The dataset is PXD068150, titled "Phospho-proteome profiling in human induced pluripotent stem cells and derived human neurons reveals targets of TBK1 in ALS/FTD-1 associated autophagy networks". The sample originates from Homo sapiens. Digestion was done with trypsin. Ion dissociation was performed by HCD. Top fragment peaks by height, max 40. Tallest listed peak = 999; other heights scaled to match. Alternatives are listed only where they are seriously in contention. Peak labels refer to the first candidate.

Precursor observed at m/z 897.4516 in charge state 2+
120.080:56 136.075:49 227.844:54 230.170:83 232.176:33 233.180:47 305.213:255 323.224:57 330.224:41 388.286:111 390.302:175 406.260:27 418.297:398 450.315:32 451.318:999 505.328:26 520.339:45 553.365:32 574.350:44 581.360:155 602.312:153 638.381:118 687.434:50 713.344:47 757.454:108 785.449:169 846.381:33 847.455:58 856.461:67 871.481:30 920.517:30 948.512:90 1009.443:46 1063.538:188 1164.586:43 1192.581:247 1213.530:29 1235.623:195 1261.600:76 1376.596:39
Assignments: 120.080 -> imm. F, 136.075 -> imm. Y, 305.213 -> cleaved tag, 390.302 -> a1, 418.297 -> b1, 451.318 -> y1, 553.365 -> a2, 581.360 -> b2, 602.312 -> y2, 638.381 -> b3, 713.344 -> y3-18, 757.454 -> a4, 785.449 -> b4, 846.381 -> y4, 920.517 -> a5, 948.512 -> b5, 1009.443 -> y5, 1063.538 -> b6, 1164.586 -> a7, 1192.581 -> b7, 1213.530 -> y7, 1376.596 -> y8
First choice: (tmtpro)-IYGFYDEC(triox)K(tmtpro), fairly confident
PTMs: a TMTpro tag on the N-terminus, trioxidation on C8 and a TMTpro tag on K9
Calculated monoisotopic mass: 1792.8839 Da
Precursor mass error: +2.7 ppm
Share of listed intensity explained: 76%
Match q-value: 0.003
Precursor neutral mass: 1792.889 Da